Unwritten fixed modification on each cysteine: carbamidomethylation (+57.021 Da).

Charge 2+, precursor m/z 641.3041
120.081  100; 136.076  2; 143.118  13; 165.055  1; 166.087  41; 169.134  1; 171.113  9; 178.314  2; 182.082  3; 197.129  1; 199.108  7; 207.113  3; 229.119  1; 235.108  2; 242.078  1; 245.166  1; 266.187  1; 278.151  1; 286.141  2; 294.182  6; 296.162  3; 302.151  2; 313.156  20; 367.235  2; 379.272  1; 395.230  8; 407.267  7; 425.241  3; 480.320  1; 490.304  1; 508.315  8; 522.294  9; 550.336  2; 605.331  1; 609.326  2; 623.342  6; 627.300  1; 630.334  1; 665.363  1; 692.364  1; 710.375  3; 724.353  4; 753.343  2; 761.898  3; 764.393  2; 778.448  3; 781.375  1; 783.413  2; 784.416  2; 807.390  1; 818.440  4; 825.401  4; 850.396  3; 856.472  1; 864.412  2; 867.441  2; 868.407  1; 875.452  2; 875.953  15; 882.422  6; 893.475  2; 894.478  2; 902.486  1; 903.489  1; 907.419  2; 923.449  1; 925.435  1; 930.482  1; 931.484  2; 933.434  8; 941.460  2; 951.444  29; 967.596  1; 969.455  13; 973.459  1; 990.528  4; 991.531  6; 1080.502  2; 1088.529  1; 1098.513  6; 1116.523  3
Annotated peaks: 166.087 y1 +F, 313.156 y2 +F, 199.108 b2 +TP, 296.162 b3 +P, 395.230 b4 +V, 508.315 b5 +L, 623.342 b6 +D, 710.375 b7 +S, 825.401 b8 +D, 882.422 b9 +G, 969.455 b10 +S, 1116.523 b11 +F, 278.151 b3-H2O, 490.304 b5-H2O, 605.331 b6-H2O, 692.364 b7-H2O, 807.390 b8-H2O, 864.412 b9-H2O, 951.444 b10-H2O, 1098.513 b11-H2O, 171.113 a2, 367.235 a4, 480.320 a5, 941.460 a10, 1088.529 a11, 169.134 int PV-CO, 197.129 int PV, 207.113 int SF-CO, 229.119 int LD, 235.108 int SF, 294.182 int PPV, 407.267 int PPVL, 425.241 int PVLD, 522.294 int PPVLD, 609.326 int PPVLDS, 627.300 int PVLDSD, 120.081 F immonium
Proposed peptide: TPPVLDSDGSFF (prob. 99%)
Mods: none; Calculated monoisotopic mass: 1280.5925 Da; Order taken from the database: T1-P2

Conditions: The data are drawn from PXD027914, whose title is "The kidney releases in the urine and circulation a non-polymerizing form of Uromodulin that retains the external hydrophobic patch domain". Species of origin: Homo sapiens. Conditions of this sample: method: Orbitrap Fusion Lumos, chymotrypsin digest, EThcD. The proteins had been digested by chymotrypsin. Frag. method: HCD.